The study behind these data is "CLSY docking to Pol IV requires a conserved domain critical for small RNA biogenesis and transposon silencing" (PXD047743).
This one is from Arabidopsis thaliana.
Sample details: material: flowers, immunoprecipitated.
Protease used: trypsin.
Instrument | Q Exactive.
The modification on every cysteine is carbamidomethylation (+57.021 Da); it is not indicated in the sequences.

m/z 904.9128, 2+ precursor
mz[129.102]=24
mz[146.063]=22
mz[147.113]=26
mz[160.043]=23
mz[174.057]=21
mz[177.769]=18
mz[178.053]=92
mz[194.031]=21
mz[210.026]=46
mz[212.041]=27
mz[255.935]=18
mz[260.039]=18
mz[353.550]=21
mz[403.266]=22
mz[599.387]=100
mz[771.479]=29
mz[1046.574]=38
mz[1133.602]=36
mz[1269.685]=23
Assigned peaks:
y1-H2O	129.10
a1	146.06
y1	147.11
b1	174.06
y3	403.27
y5	599.39
y7	771.48
y10	1046.57
y11	1133.60
Best hit: (+42.01)-MEGSGGDSGSMATPVQKK, 90%
Modified residues: acetylation on the N-terminus
Chemical formula: C72H121N21O29S2
Monoisotopic mass: 1807.8080 Da
Explained intensity: 51%
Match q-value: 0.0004